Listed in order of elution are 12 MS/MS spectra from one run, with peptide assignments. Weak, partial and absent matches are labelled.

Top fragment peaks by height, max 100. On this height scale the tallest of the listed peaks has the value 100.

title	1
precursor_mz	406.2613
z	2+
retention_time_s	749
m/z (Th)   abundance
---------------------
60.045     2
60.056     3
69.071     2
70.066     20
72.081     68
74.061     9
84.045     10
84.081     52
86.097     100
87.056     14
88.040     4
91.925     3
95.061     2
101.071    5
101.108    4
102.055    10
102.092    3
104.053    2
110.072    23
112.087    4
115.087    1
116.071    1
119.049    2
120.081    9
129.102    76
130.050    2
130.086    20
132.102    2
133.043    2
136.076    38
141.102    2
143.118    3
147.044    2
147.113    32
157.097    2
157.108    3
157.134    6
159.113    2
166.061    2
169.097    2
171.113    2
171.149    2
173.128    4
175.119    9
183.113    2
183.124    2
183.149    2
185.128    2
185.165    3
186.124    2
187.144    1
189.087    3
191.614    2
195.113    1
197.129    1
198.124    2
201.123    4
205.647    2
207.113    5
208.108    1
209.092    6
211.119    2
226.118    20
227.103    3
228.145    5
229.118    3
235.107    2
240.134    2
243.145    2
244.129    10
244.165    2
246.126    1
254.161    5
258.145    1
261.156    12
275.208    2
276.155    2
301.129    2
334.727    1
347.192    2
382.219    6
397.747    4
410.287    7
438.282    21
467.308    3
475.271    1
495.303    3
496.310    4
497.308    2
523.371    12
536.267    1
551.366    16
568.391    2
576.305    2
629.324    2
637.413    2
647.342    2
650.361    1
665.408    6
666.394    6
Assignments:
147.113: y1 +K
261.156: y2 +N
244.165: y4^2 +LL
228.145: b2 +RA
438.282: b4 +PL
551.366: b5 +L
665.408: b6 +N
129.102: y1-H2O
130.086: y1-NH3
243.145: y2-H2O
244.129: y2-NH3
211.119: b2-NH3
410.287: a4
523.371: a5
637.413: a6
397.747: parent-NH3^2
70.066: immonium P
84.081: immonium K-NH3
86.097: immonium L/I
87.056: immonium N
101.108: immonium K
112.087: immonium R-NH3
Sequences that fit:
- RAPLLNK (0.70)

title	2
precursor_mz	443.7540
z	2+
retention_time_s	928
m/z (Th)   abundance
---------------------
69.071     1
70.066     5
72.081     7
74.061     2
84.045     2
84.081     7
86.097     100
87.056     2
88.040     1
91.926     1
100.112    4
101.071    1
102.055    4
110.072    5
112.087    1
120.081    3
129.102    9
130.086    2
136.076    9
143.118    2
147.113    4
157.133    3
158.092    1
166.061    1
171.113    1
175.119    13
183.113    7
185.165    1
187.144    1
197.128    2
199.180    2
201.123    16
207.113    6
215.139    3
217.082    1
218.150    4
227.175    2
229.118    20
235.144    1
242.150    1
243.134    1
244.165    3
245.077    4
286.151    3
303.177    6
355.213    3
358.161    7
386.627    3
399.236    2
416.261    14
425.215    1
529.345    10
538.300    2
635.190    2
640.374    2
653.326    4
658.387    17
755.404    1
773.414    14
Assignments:
175.119: y1 +R
416.261: y3 +QL
529.345: y4 +L
658.387: y5 +E
229.118: b2 +DL
358.161: b3 +E
158.092: y1-NH3
399.236: y3-NH3
640.374: y5-H2O
88.040: a1
201.123: a2
215.139: int(LE-CO)
242.150: int(LQ)
243.134: int(LE)
84.045: immonium E-H2O
86.097: immonium L/I
101.071: immonium Q
102.055: immonium E
112.087: immonium R-NH3
Sequences that fit:
- DLELQLR (0.15)
- DLEIQIR (0.15)

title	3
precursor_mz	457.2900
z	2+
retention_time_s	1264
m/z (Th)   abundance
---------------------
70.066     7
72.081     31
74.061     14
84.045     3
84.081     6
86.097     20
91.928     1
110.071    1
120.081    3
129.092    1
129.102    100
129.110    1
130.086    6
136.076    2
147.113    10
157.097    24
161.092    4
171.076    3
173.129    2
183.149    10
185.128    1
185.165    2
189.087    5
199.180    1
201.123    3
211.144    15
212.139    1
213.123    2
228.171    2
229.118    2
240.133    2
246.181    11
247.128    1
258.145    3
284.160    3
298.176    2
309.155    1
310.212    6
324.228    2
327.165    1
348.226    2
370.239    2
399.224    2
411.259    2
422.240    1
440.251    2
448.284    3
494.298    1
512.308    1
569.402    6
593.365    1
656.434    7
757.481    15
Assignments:
147.113: y1 +K
246.181: y2 +V
569.402: y5 +LPI
656.434: y6 +S
757.481: y7 +T
157.097: b2 +GV
258.145: b3 +T
130.086: y1-NH3
228.171: y2-H2O
370.239: y7-H2O^2
240.133: b3-H2O
327.165: b4-H2O
440.251: b5-H2O
129.102: a2
448.284: parent-H2O^2
161.092: int(TS-CO)
171.076: int(TS-H2O)
173.129: int(VT-CO)
183.149: int(LP-CO)
189.087: int(TS)
201.123: int(VT)
211.144: int(LP)
298.176: int(SLP)
310.212: int(PIV)
324.228: int(LPI)
399.224: int(TSLP)
411.259: int(SLPI)
70.066: immonium P
72.081: immonium V
74.061: immonium T
84.081: immonium K-NH3
86.097: immonium L/I
Sequences that fit:
- GVTSLPIVK (0.85)

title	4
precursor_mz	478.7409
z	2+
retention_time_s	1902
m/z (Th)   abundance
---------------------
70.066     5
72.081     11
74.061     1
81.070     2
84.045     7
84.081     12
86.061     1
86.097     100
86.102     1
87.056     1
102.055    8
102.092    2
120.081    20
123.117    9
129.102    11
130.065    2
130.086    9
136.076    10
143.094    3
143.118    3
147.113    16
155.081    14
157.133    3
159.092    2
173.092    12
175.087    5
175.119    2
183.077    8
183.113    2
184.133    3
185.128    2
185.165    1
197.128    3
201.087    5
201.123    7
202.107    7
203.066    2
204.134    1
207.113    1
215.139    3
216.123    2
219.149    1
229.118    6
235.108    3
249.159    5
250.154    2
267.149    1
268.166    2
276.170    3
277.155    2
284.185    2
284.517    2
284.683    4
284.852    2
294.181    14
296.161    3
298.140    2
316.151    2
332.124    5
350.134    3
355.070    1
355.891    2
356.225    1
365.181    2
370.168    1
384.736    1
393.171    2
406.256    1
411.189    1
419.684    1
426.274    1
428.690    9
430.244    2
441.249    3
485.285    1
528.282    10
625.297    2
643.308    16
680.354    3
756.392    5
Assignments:
147.113: y1 +K
294.181: y2 +F
441.249: y3 +F
528.282: y4 +S
643.308: y5 +D
756.392: y6 +L
201.087: b2 +EA
129.102: y1-H2O
130.086: y1-NH3
276.170: y2-H2O
277.155: y2-NH3
625.297: y5-H2O
183.077: b2-H2O
296.161: b3-H2O
411.189: b4-H2O
102.055: a1
173.092: a2
157.133: int(AL-CO)
185.128: int(AL)
201.123: int(LD-CO)
203.066: int(DS)
207.113: int(SF-CO)
229.118: int(LD)
235.108: int(SF)
298.140: int(LDS-H2O)
316.151: int(LDS)
332.124: int(DSF-H2O)
350.134: int(DSF)
84.045: immonium E-H2O
84.081: immonium K-NH3
86.097: immonium L/I
120.081: immonium F
Sequences that fit:
- EALDSFFK (0.98)

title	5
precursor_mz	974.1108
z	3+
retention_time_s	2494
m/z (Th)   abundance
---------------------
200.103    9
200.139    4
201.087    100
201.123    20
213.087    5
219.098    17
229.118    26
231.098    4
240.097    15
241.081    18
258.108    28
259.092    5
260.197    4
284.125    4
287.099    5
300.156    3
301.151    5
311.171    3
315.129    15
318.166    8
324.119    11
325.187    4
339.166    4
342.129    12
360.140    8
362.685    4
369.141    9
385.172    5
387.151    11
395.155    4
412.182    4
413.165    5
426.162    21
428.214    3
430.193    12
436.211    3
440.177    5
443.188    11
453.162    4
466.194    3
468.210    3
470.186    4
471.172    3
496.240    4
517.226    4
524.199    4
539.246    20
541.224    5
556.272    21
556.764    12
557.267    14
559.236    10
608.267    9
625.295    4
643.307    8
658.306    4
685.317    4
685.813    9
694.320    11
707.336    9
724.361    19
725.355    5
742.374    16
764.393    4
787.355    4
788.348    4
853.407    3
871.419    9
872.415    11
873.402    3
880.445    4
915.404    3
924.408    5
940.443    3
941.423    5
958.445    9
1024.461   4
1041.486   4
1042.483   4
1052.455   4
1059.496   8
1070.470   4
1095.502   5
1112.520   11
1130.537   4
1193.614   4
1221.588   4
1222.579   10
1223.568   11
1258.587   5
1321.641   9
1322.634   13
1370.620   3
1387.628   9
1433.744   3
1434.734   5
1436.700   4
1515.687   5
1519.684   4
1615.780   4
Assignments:
219.098: y2 +EA
318.166: y3 +V
315.129: b3 +QGE
443.188: b4 +Q
556.272: b5 +L
643.307: b6 +S
742.374: b7 +V
871.419: b8 +E
958.445: b9 +S
1059.496: b10 +T
1130.537: b11 +A
1258.587: b12 +Q
1387.628: b13 +E
1515.687: b14 +Q
201.087: y2-H2O
300.156: y3-H2O
426.162: b4-NH3
539.246: b5-NH3
625.295: b6-H2O
724.361: b7-H2O
725.355: b7-NH3
853.407: b8-H2O
940.443: b9-H2O
941.423: b9-NH3
1041.486: b10-H2O
1112.520: b11-H2O
1370.620: b13-NH3
200.103: int(AQ)
201.123: int(LS)
213.087: int(ET-H2O)
229.118: int(VE)
231.098: int(ET)
240.097: int(EQ-H2O)
241.081: int(EE-H2O)
258.108: int(EQ)
259.092: int(EE)
301.151: int(TAQ)
342.129: int(EET-H2O)
360.140: int(EET)
369.141: int(QEE-H2O)
387.151: int(QEE)
428.214: int(GEQL)
430.193: int(TAQE)
1042.483: b10-H2O+i
Sequences that fit:
- QGEQLSVESTAQEQVEETAQEETAVEA (0.98)

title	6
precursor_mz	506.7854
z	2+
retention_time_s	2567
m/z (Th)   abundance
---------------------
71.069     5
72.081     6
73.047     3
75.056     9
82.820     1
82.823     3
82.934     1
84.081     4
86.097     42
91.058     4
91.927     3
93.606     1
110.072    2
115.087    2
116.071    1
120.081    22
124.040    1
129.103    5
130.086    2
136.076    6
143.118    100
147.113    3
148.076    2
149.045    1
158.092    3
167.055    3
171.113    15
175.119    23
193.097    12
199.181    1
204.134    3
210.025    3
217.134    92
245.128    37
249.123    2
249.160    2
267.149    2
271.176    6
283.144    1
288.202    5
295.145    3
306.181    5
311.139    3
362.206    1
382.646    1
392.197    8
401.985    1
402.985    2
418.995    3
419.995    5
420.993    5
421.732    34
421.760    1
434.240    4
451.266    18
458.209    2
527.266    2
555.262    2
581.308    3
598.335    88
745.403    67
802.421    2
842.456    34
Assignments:
175.119: y1 +R
288.202: y2 +L
451.266: y3 +Y
598.335: y4 +F
745.403: y5 +F
842.456: y6 +P
421.732: y6^2
171.113: b2 +GI
158.092: y1-NH3
271.176: y2-NH3
434.240: y3-NH3
581.308: y4-NH3
143.118: a2
217.134: int(PF-CO)
245.128: int(PF)
267.149: int(FF-CO)
283.144: int(FY-CO)
295.145: int(FF)
311.139: int(FY)
392.197: int(PFF)
458.209: int(FFY)
555.262: int(PFFY)
86.097: immonium L/I
120.081: immonium F
136.076: immonium Y
Sequences that fit:
- GIPFFYLR (0.98)

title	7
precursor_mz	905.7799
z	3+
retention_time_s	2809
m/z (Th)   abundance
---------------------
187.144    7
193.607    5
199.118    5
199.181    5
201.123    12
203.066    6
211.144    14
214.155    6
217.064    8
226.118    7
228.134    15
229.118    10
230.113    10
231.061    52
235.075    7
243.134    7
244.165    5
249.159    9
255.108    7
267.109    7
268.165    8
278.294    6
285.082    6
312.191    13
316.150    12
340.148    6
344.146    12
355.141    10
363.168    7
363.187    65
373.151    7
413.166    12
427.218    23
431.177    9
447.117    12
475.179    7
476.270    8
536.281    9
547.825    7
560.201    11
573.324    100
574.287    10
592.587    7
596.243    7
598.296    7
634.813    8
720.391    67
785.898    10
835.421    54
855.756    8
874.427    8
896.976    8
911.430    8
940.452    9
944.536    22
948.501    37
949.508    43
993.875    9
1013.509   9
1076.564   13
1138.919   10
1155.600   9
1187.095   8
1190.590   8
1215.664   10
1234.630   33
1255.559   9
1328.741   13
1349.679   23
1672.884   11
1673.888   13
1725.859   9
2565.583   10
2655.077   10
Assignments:
363.187: y3 +TDK
476.270: y4 +I
573.324: y5 +P
720.391: y6 +F
835.421: y7 +D
948.501: y8 +I
1076.564: y9 +Q
1234.630: y11 +GT
231.061: b2 +DD
344.146: b3 +L
431.177: b4 +S
413.166: b4-H2O
560.201: b5-H2O
203.066: a2
316.150: a3
201.123: int(LS)
211.144: int(PI)
217.064: int(SM(+15.99)-H2O)
228.134: int(IN)
229.118: int(DL)
230.113: int(TQ)
235.075: int(SM(+15.99))
267.109: int(EH)
312.191: int(PIT)
427.218: int(PITD)
949.508: y8+i
Sequences that fit:
- DDLSM(+15.99)LSEHPIINGTQIDFPITDK (0.90)

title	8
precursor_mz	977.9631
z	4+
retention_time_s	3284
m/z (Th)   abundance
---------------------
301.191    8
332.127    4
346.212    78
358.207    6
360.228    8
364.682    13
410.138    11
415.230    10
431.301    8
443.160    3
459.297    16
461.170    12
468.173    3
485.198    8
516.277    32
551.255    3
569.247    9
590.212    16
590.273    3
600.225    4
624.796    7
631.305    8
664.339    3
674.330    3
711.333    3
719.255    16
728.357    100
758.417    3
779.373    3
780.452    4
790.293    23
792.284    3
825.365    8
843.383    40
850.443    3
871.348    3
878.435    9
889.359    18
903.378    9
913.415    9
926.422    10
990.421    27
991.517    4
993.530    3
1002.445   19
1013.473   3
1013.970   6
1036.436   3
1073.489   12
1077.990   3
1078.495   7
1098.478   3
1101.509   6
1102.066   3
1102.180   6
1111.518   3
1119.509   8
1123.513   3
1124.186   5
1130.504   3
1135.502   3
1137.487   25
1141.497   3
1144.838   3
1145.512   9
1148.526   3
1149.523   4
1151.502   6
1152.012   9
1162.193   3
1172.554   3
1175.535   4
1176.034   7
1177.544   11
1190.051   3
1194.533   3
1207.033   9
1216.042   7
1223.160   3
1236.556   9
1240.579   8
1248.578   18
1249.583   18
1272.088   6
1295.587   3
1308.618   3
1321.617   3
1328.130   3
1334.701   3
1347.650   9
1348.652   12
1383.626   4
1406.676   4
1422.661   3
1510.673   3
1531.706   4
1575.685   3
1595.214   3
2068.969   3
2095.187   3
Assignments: no ion series assigned
Sequences that fit: no reliable match

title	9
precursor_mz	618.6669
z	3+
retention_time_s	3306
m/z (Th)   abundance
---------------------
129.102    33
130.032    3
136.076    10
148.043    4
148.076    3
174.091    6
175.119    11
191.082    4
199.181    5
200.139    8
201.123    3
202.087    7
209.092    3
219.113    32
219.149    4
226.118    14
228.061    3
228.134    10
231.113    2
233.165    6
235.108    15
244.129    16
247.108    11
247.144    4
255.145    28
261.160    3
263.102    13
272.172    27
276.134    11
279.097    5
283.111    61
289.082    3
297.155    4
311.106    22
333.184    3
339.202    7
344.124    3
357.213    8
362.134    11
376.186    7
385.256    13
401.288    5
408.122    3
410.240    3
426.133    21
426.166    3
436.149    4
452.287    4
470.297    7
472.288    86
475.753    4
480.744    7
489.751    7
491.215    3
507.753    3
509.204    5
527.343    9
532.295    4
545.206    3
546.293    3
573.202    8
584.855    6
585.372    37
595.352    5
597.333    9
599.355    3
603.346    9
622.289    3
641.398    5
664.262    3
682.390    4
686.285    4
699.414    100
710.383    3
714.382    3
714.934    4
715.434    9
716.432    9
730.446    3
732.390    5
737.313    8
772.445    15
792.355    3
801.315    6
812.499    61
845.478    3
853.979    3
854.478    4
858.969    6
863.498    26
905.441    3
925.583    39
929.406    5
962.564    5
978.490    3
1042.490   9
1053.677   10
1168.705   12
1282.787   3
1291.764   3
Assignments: no ion series assigned
Sequences that fit: not identified
A peptide near this m/z would explain some peaks: GAFVFLSDLIR/2 at m/z 619.35, with y1 175.119, b3 276.134, y3 401.288, y5 603.346, y6 716.432, y7 863.498, y8 962.564

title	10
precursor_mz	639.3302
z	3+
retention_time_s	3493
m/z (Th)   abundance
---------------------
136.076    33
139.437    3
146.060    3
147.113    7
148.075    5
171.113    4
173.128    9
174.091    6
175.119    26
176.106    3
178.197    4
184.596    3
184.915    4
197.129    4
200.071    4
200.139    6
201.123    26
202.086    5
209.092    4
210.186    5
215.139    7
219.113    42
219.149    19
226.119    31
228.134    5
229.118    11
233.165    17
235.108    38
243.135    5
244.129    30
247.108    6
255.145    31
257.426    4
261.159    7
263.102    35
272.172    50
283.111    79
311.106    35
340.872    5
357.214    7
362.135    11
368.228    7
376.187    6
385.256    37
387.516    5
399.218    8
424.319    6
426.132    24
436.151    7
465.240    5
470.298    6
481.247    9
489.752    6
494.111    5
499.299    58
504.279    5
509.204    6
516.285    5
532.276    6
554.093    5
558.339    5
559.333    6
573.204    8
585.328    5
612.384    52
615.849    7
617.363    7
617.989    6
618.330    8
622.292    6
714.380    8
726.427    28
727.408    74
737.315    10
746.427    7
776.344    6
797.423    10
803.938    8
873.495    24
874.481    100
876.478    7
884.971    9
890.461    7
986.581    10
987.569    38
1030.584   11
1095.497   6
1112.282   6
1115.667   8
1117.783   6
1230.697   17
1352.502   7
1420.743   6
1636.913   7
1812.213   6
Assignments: no ion series assigned
Sequences that fit: none found

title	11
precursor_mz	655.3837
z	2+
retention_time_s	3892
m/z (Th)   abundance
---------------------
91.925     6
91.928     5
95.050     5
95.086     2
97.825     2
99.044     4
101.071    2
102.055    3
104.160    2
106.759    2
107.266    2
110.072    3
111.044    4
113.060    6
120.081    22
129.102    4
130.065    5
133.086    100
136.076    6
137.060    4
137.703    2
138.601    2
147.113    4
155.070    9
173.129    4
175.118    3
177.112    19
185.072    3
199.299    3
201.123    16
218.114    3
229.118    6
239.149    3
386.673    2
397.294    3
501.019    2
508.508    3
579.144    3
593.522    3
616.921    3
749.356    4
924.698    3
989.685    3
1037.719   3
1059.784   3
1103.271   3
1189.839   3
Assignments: no ion series assigned
Sequences that fit: no confident match

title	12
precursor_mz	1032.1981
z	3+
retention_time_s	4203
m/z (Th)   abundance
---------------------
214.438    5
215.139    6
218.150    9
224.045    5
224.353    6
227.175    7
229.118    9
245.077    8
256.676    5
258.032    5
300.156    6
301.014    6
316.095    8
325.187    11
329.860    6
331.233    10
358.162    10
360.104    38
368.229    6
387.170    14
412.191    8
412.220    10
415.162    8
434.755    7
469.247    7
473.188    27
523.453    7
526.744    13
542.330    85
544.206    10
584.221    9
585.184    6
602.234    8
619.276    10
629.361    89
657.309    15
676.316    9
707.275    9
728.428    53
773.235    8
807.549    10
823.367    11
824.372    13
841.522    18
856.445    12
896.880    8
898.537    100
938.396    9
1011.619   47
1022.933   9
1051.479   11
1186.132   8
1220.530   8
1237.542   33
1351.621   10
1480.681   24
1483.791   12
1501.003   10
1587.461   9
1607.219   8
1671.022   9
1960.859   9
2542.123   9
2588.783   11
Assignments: no ion series assigned
Sequences that fit: none found

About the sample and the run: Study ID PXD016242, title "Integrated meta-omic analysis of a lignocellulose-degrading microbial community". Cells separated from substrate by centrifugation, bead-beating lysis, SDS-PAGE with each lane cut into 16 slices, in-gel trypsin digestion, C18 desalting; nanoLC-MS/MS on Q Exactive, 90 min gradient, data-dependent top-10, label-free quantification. Sample conditions: organism: SEM1b microbial consortium (Ruminiclostridium thermocellum, Coprothermobacter proteolyticus, Methanothermobacter thermautotrophicus and others); material: cells from culture; medium: spruce cellulose medium; time: 13 h. Digestion was done with trypsin. How were the spectra acquired? On Q Exactive, using HCD.